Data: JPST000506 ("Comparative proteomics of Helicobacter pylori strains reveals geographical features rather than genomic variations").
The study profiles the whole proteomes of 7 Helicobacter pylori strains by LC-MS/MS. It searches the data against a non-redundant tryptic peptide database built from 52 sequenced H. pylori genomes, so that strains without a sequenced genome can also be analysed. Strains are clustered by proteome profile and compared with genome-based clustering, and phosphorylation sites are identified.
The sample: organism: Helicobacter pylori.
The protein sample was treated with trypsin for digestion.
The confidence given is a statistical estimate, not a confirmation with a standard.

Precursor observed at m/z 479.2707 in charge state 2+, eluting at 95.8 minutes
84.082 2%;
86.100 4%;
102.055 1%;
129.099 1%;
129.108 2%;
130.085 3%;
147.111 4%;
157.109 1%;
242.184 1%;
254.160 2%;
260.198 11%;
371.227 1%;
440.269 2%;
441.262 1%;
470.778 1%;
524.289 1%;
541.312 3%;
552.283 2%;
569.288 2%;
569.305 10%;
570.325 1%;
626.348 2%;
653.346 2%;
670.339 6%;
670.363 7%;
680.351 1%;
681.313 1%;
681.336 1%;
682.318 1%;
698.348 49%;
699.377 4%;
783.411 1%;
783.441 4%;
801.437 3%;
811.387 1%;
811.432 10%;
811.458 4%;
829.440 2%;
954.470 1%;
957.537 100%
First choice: RPSVEEIK
Assignment confidence: confident
Mods: none
Molecular formula: C41H72N12O14
Precursor error: -2.3 ppm
Matched intensity: 81%
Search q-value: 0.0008
Order not shown by the fragments: S3-V4
Marked peaks: 147.11 is y1; 260.20 is y2; 801.44 is y7; 254.16 is b2; 440.27 is b4; 569.31 is b5; 698.35 is b6; 811.43 is b7; 130.09 is y1-17; 371.23 is y3-18; 552.28 is b5-17; 681.31 is b6-17; 541.31 is a5; 783.44 is a7; 957.54 is p; 84.08 is imm(K-17); 102.06 is imm(E)